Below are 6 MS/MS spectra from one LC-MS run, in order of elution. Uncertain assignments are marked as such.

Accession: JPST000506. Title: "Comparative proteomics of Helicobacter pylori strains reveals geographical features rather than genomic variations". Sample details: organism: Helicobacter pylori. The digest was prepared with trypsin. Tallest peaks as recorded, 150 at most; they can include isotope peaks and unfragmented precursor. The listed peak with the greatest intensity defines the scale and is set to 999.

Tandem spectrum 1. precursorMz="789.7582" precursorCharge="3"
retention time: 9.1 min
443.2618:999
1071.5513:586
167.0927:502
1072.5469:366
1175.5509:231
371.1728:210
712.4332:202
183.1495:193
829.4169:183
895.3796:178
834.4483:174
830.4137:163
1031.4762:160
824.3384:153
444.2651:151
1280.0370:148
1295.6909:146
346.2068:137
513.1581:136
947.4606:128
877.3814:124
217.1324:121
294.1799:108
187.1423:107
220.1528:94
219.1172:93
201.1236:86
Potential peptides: {"KGDVGC[Carbamidomethyl]VIIEPIAGNMGLVPAQK isolated at M+1": "toss-up, 60%"}
Peak assignments: y3 (346.2068), y4 (443.2618), y4 13C (444.2651), y7 (712.4332), b8 (829.4169), b8 13C (830.4137), b10 (1071.5513), b10 13C (1072.5469), y13 (1295.6909)

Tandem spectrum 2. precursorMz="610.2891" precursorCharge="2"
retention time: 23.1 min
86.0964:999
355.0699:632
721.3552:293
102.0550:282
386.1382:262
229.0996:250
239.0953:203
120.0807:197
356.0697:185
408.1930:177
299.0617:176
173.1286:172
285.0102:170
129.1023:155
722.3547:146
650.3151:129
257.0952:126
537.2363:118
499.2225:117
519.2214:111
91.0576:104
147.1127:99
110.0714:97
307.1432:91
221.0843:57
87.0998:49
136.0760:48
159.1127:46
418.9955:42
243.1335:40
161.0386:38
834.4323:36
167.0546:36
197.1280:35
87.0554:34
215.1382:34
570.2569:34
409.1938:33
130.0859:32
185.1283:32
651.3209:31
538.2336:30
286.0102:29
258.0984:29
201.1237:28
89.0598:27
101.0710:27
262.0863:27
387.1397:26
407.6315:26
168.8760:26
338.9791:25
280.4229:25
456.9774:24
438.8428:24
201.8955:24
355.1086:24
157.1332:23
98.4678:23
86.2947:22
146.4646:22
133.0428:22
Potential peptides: {"C[Pyro-carbamidomethyl]IEIAIETC[Carbamidomethyl]K": "likely, 75%"}
Peak assignments: immonium L/I (86.0964), immonium L/I 13C (87.0998), immonium E (102.0550), y1-H2O (129.1023), y1-NH3 (130.0859), immonium C(cam) (133.0428), y1 (147.1127), IA-CO internal (157.1332), IA internal (185.1283), IE-CO internal (215.1382), a2 (229.0996), IE internal (243.1335), b2 (257.0952), b2 13C (258.0984), TC[Carbamidomethyl] internal (262.0863), y2 (307.1432), b3 (386.1382), b3 13C (387.1397), y3 (408.1930), y3 13C (409.1938), b4 (499.2225), y4-H2O (519.2214), y4 (537.2363), b5 (570.2569), y5 (650.3151), y5 13C (651.3209), y6 (721.3552), y6 13C (722.3547), y7 (834.4323)

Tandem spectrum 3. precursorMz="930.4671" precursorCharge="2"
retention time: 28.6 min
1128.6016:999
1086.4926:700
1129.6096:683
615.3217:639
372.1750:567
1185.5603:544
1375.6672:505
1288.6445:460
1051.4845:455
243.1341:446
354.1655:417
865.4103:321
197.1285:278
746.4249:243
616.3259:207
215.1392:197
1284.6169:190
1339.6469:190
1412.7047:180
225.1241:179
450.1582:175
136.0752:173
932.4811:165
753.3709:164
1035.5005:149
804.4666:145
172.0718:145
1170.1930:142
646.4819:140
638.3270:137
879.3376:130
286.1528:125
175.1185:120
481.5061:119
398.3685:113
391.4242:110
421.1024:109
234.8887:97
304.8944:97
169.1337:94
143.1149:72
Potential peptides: {"EIELSC[Carbamidomethyl]PVAN[Deamidated]MGAQLVK": "very likely, 85%"}
Chemical formula: C79H134N20O27S2 | Precursor error: +1.5 ppm | Intensity explained: 47% | Backbone bonds with an ion: 7 of 16
Peak assignments: PV-CO internal (169.1337), PV internal (197.1285), a2 (215.1392), b2-H2O (225.1241), b2 (243.1341), b3-H2O (354.1655), b3 (372.1750), y7 (746.4249), y9 (932.4811), y11 (1128.6016), y11 13C (1129.6096), y12 (1288.6445), y13 (1375.6672)

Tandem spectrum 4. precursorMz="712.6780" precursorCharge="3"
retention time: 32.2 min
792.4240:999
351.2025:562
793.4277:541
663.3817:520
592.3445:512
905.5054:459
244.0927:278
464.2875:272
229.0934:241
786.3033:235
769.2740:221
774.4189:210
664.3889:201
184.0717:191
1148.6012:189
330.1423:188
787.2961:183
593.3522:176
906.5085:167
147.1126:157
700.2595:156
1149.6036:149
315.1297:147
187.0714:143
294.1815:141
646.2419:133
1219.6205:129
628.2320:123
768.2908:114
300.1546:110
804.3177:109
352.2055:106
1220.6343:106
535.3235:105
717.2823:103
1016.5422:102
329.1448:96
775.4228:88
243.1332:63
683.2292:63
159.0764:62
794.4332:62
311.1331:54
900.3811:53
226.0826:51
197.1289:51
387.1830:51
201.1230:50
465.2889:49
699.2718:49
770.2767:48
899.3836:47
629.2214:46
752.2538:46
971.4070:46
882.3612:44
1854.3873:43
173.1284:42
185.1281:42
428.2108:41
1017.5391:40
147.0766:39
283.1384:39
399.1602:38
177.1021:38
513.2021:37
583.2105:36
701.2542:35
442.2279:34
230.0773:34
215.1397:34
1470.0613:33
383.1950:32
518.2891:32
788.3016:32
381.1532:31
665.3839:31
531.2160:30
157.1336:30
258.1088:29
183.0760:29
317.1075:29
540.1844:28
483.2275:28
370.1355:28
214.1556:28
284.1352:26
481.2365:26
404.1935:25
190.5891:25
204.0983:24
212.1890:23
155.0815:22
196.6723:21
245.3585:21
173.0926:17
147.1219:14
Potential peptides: {"[Carbamidomethyl]-GNTSNDASLADQIEAGAIGFK": "likely, 70%"}
Peak assignments: y1 (147.1126), LA-CO internal (157.1336), AS internal (159.0764), SL-CO internal (173.1284), LA internal (185.1281), DA internal (187.0714), SL internal (201.1230), IE-CO internal (215.1397), b2 (229.0934), ND internal (230.0773), IE internal (243.1332), DQ internal (244.0927), EAG internal (258.1088), y2 (294.1815), LAD internal (300.1546), ADQ internal (315.1297), SND internal (317.1075), EAGA internal (329.1448), b3 (330.1423), y3 (351.2025), y3 13C (352.2055), b4-H2O (399.1602), LADQ internal (428.2108), QIEA internal (442.2279), y4 (464.2875), y4 13C (465.2889), b5-H2O (513.2021), b5 (531.2160), y5 (535.3235), y6 (592.3445), y6 13C (593.3522), b6-H2O (628.2320), b6-NH3 (629.2214), b6 (646.2419), y7 (663.3817), y7 13C (664.3889), b7-H2O (699.2718), b7-NH3 (700.2595), b7 (717.2823), y8-H2O (774.4189), y8-H2O 13C (775.4228), b8-H2O (786.3033), y8 (792.4240), y8 13C (793.4277), y8 13C2 (794.4332), b8 (804.3177), b9-H2O (899.3836), b9-H2O 13C (900.3811), y9 (905.5054), y9 13C (906.5085), b10-NH3 (971.4070), y10-NH3 (1016.5422), y10-NH3 13C (1017.5391), y11 (1148.6012), y11 13C (1149.6036), y12 (1219.6205), y12 13C (1220.6343)

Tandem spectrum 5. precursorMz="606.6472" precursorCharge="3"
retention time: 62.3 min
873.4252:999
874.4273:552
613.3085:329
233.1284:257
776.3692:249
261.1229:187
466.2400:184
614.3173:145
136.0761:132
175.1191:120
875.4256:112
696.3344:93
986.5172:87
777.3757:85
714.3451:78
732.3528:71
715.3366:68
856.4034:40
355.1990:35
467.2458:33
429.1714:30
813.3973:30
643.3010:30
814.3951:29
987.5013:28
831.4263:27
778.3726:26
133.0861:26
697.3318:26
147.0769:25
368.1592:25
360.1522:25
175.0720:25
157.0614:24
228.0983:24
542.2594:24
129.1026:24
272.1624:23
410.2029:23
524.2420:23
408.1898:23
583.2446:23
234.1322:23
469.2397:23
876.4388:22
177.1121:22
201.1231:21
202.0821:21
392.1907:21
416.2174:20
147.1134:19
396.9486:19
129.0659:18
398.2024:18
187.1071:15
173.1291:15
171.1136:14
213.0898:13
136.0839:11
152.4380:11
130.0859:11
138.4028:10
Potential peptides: {"SSANSITAVLPYFGYAR isolated at M+1": "near certain, 99%"}
Chemical formula: C83H125N21O25 | Intensity explained: 89% | Backbone bonds with an ion: 9 of 16
Peak assignments: immonium Y (136.0761), a2 (147.0769), b2-H2O (157.0614), AV internal (171.1136), SI-CO internal (173.1291), b2 (175.0720), y1 (175.1191), SI internal (201.1231), NS internal (202.0821), b3-H2O (228.0983), PY-CO internal (233.1284), PY-CO internal 13C (234.1322), PY internal (261.1229), TAV internal (272.1624), b4 (360.1522), YFG internal (368.1592), y3-NH3 (392.1907), PYF internal (408.1898), NSIT internal (416.2174), b5-H2O (429.1714), y4 (466.2400), y4 13C (467.2458), b6-H2O (542.2594), y5 (613.3085), y5 13C (614.3173), b7-H2O (643.3010), b8-H2O (714.3451), b8-NH3 (715.3366), b8 (732.3528), y6 (776.3692), y6 13C (777.3757), y6 13C2 (778.3726), b9-H2O (813.3973), b9-H2O 13C (814.3951), b9 (831.4263), y7-NH3 (856.4034), y7 (873.4252), y7 13C (874.4273), y7 13C2 (875.4256), y8 (986.5172)

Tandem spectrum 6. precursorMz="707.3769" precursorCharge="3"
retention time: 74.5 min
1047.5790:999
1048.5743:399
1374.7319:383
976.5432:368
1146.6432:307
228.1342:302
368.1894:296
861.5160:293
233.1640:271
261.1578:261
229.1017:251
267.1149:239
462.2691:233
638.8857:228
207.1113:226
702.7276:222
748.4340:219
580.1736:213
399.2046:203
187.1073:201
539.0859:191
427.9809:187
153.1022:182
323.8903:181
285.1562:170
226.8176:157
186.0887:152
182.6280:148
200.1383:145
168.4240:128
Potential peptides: {"GGIGQVSFPMVADITK[Carbamidomethyl]SISR": "toss-up, 40%"}
Peak assignments: GQ internal (186.0887), VS internal (187.1073), a3 (200.1383), b3 (228.1342), PM internal (229.1017), b4 (285.1562), PMVA internal (399.2046), y4 (462.2691), y6 (748.4340), y7 (861.5160), y8 (976.5432), y9 (1047.5790), y9 13C (1048.5743), y10 (1146.6432), y12 (1374.7319)